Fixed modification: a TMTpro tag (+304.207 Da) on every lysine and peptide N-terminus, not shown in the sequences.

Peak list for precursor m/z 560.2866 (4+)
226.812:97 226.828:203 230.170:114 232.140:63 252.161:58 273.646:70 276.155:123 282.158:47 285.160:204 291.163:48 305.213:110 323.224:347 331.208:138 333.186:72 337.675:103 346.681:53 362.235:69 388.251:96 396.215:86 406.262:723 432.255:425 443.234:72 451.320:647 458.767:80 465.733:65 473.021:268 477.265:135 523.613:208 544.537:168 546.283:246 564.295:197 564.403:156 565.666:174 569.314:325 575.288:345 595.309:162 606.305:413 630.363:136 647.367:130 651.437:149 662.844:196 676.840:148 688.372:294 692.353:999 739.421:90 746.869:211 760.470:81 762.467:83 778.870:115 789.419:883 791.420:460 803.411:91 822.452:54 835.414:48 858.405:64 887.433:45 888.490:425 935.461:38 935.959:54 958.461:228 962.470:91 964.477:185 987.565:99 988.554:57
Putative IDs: {"GEDLREQGYM[Oxidation]GLHTVGR": "99%"}
Modifications: oxidation on M10
Chemical formula: C88[13C]7H153N27[15N]2O31S
Monoisotopic mass: 2237.1184 Da
Precursor error: -0.5 ppm
Observed mass: 2237.117 Da
Peak annotations:
226.812 97 n/a
226.828 203 n/a
230.170 114 n/a
232.140 63 y2
252.161 58 n/a
273.646 70 n/a
276.155 123 y5-H2O 2+
282.158 47 n/a
285.160 204 y5 2+
291.163 48 n/a
305.213 110 cleaved tag
323.224 347 n/a
331.208 138 y3
333.186 72 y6-NH3 2+
337.675 103 n/a
346.681 53 n/a
362.235 69 b1
388.251 96 n/a
396.215 86 n/a
406.262 723 n/a
432.255 425 y4
443.234 72 n/a
451.320 647 n/a
458.767 80 n/a
465.733 65 n/a
473.021 268 n/a
477.265 135 n/a
523.613 208 n/a
544.537 168 n/a
546.283 246 n/a
564.295 197 n/a
564.403 156 n/a
565.666 174 n/a
569.314 325 y5
575.288 345 n/a
595.309 162 b8 2+
606.305 413 b3
630.363 136 n/a
647.367 130 n/a
651.437 149 n/a
662.844 196 n/a
676.840 148 b9 2+
688.372 294 n/a
692.353 999 n/a
739.421 90 y7
746.869 211 n/a
760.470 81 n/a
762.467 83 n/a
778.870 115 b11 2+
789.419 883 n/a
791.420 460 n/a
803.411 91 n/a
822.452 54 y8-CH4SO
835.414 48 b12 2+
858.405 64 n/a
887.433 45 n/a
888.490 425 n/a
935.461 38 n/a
935.959 54 n/a
958.461 228 n/a
962.470 91 n/a
964.477 185 n/a
987.565 99 n/a
988.554 57 n/a
Probable co-eluting peptide: DGSQVVTLNQGTR/3 at m/z 560.31, with b2 477.265, b3 564.295, y5 575.288, y6 688.372, b4 692.353, y7 789.419, b5 791.420, y8 888.490

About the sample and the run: Peptides were produced with trypsin as the protease. The peptides were measured on Orbitrap Fusion Lumos.